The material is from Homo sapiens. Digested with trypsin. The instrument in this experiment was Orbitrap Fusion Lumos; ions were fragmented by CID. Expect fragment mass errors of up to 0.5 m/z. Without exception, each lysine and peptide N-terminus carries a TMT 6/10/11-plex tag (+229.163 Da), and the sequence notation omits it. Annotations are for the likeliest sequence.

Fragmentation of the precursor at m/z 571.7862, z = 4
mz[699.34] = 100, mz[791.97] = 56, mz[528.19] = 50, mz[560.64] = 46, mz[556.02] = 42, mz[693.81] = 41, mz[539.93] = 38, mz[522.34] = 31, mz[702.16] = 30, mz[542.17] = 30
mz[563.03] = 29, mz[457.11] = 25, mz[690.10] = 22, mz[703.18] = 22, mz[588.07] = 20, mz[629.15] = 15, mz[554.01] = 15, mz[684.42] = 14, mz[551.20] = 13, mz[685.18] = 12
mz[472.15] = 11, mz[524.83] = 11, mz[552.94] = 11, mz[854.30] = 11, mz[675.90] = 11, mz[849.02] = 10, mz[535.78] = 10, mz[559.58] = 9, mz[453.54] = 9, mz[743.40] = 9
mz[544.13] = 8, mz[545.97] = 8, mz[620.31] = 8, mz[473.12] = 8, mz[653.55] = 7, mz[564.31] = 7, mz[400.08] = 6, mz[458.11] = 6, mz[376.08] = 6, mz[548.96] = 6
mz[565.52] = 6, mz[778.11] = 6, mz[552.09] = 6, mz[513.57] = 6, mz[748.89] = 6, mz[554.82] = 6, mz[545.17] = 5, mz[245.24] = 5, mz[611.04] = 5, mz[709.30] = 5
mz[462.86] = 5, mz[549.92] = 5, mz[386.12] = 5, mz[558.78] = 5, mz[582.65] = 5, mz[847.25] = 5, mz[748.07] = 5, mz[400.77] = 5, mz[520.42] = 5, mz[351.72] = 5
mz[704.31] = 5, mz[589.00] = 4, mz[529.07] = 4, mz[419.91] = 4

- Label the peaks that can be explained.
  560.64 = y11++, 629.15 = y12++ +H, 693.81 = y13++ +E, 743.40 = y14++ +V, 791.97 = y15++ +P, 528.19 = y15+++, 849.02 = y16++ +N, 386.12 = b2 +GV, 457.11 = b3 +A, 588.07 = b4 +M, 702.16 = b5 +N, 847.25 = b15++, 699.34 = b18+++ +HQH, 458.11 = b3 isotope, 589.00 = b4 isotope

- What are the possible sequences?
    GVAMNPVEHPFGGGNHQHIG - very high